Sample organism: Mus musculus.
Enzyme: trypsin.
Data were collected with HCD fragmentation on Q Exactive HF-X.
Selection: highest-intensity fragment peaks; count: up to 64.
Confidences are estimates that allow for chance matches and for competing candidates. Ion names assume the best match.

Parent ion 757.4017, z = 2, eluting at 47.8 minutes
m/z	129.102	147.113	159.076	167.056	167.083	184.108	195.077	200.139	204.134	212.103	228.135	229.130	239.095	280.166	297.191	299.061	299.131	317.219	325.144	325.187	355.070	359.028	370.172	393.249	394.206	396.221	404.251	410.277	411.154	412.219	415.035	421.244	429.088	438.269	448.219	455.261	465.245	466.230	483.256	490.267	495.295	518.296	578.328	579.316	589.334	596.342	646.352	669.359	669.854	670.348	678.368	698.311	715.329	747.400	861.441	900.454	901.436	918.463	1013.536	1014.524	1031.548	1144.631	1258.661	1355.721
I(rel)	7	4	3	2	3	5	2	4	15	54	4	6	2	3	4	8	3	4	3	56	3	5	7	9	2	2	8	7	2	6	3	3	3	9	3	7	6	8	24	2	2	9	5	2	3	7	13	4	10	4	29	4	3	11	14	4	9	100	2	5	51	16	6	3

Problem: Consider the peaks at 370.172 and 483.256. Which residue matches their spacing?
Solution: The observed gap, 113.084, agrees with the residue mass of leucine or isoleucine (L/I), 113.084.

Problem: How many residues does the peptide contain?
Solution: Length: 16 residues.

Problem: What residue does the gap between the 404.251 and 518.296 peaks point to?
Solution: The distance between the peaks is 114.045, which fits the residue mass of asparagine (N), 114.043.

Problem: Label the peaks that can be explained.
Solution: 918.46 [y10] | 325.19 [int(PNL)] | 212.10 [int(PN)] | 1031.55 [y11] | 678.37 [y14(2+)] | 483.26 [b5] | 1144.63 [y12] | 204.13 [y2] | 861.44 [y9] | 646.35 [y7] | 747.40 [y8] | 669.85 [y14-NH3(2+)] | 518.30 [y5] | 438.27 [int(PNLI)] | 901.44 [y10-NH3] | 466.23 [b5-NH3] | 404.25 [y4] | 455.26 [a5] | 370.17 [b4] | 596.34 [b6] | 129.10 [y1-H2O] | 465.25 [b5-H2O] | 412.22 [int(SPNL)] | 184.11 [int(PN-CO)] | 578.33 [b6-H2O] | 1014.52 [y11-NH3] | 669.36 [y14-H2O(2+)] | 228.14 [a3] | 900.45 [y10-H2O] | 317.22 [y3] | 147.11 [y1] | 589.33 [y6] | 159.08 [b2] | 1355.72 [y14] | 579.32 [b6-NH3] | 495.30 [int(PNLIG)] | 1013.54 [y11-H2O]

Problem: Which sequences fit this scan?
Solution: ASPNLIGNTGANSLGK (confidence 99%)

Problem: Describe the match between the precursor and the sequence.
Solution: Referenced to the computed m/z of 757.4021, the error is -0.5 ppm.

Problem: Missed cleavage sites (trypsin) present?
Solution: Zero missed sites.

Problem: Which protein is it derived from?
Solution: Myocyte-specific enhancer factor 2A (Mef2a, Q60929), residues 232 to 247.